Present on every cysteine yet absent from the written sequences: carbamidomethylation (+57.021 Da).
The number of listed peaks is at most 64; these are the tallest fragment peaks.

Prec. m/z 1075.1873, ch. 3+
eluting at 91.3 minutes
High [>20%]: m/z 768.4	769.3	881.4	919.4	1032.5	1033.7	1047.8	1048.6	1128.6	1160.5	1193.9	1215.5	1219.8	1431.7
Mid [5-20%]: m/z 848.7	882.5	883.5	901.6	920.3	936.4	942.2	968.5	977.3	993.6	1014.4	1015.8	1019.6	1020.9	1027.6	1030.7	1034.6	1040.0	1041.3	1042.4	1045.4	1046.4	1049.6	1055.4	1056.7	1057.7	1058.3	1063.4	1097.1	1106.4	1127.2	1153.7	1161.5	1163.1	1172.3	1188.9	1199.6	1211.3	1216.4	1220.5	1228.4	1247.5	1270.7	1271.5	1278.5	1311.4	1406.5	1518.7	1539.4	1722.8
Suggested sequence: LGAGEYQTVIGASAISGFCAAACSLPFDYVK
Match probability: 90%
Modifications: only the fixed ones; Elemental formula: C144H219N35O45S2; Precursor error: +1.1 ppm; Backbone bonds with an ion: 13 of 30; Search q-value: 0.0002; Precursor neutral mass: 3222.540 Da; Residues whose order the peaks leave open: L1-V9, I10-A12, A14-I15, G17-F18, C23-S24, P26-V30
What each peak is: {"768.4": "y6", "881.4": "y7", "1199.6": "y10", "1270.7": "y11", "919.4": "b9", "1160.5": "b12", "1247.5": "b13", "1431.7": "b15", "1518.7": "b16", "1722.8": "b18", "942.2": "b19^2", "977.3": "b20^2", "1048.6": "b22^2", "1172.3": "b24^2", "1539.4": "b30^2", "1014.4": "b10-H2O", "1163.1": "b24-H2O^2", "1219.8": "b25-H2O^2", "968.5": "y8 or b20-H2O^2", "1032.5": "b10 or y19^2", "1128.6": "b23^2 or y9", "769.3": "y6+i", "882.5": "y7+i", "920.3": "b9+i", "1161.5": "b12+i"}

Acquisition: Peptides were generated by digestion with trypsin. The peptide ions were fragmented by CID. Low-resolution MS/MS; allow 0.5 m/z on fragment masses.